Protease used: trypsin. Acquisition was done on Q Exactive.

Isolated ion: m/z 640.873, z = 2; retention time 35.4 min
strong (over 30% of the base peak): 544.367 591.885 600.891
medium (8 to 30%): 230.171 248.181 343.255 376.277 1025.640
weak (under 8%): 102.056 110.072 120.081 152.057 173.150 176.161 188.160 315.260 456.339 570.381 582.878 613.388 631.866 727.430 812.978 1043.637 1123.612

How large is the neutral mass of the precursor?
The m/z less the proton mass (1.00728), all multiplied by 2, is 1279.731 Da.

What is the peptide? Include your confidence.
(tmt)-LLNS(ph)PAK(tmt)
Assignment confidence: 98%
Not ruled out: nothing close

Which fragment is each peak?
230.17 intact tag | 315.26 a1 | 343.26 b1 | 376.28 y1 | 456.34 b2 | 544.37 y3 | 570.38 b3 | 591.89 precursor-H3PO4^2 | 613.39 y4-H3PO4 | 631.87 precursor-H2O^2 | 727.43 y5-H3PO4